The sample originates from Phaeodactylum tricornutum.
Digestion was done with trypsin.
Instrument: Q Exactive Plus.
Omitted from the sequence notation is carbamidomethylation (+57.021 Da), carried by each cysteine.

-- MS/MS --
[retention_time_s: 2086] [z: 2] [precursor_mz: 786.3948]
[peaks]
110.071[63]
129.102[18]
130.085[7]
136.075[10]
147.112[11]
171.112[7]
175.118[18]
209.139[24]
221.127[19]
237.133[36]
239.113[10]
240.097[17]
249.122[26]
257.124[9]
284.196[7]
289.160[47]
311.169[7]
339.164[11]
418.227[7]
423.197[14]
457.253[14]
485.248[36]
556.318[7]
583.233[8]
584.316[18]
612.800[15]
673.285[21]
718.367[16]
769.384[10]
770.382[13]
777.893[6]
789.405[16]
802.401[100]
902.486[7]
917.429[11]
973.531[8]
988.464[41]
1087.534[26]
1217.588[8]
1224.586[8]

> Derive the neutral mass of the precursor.
M = (m/z − 1.00728) × 2 = 1570.775 Da.

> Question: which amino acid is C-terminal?
R (arginine).

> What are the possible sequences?
TFVHVADPTSIDNR
Est. probability: 99%

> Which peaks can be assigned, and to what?
110.07 -> immonium H, 171.11 -> int VA, 175.12 -> y1, 209.14 -> int VH-CO, 221.13 -> a2, 237.13 -> int VH, 249.12 -> b2, 289.16 -> y2, 423.20 -> int HVAD, 457.25 -> a4, 485.25 -> b4, 556.32 -> a5, 584.32 -> b5, 612.80 -> y11++, 770.38 -> b7, 802.40 -> y7, 917.43 -> y8, 988.46 -> y9, 1087.53 -> y10, 1224.59 -> y11

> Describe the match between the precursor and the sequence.
That is an error of +0.7 ppm, since the calculated m/z is 786.3943.

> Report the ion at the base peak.
The peak at m/z 802.401 is the ion y7, which here means the last 7 residues (PTSIDNR), charge 1+.

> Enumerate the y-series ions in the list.
y1, y2, y7, y8, y9, y10 and y11.